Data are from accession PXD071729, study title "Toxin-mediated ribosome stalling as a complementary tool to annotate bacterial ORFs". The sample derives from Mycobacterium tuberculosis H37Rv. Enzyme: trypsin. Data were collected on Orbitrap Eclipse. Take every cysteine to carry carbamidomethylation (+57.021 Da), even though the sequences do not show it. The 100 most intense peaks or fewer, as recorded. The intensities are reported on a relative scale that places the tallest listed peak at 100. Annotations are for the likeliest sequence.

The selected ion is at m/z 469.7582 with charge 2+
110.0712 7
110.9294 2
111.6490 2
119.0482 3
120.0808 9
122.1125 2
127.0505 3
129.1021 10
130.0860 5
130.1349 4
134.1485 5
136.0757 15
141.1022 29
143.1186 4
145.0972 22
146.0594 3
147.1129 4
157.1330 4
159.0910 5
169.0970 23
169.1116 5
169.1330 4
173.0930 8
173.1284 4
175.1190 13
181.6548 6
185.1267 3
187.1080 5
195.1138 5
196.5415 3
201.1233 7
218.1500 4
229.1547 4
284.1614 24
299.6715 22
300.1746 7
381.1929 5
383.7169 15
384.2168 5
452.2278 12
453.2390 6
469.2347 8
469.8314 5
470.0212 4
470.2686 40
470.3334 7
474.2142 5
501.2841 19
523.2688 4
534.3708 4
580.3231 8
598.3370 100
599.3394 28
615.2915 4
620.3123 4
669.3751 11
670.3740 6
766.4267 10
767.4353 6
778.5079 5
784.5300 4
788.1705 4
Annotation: y1 147.11, y2 218.15, y4 501.28, y5 598.34, y5++ 299.67, y6 669.38, y7 766.43, y7++ 383.72, b2 173.09, y1-H2O 129.10, y1-NH3 130.09, y2-NH3 201.12, a2 145.10, int AP-CO 141.10, int AP 169.10, int PP 195.11, int PPW 381.19, int APPW 452.23, imm. W 159.09, y5++ isotope 300.17, y7++ isotope 384.22, y5 isotope 599.34, y6 isotope 670.37, y7 isotope 767.44
Potential peptides:
- TAPAPPWAK (prob. 99%)
Precursor error: -0.3 ppm; Bonds covered: 6 of 8; Organism: Mycobacterium tuberculosis; Observed mass: 937.502 Da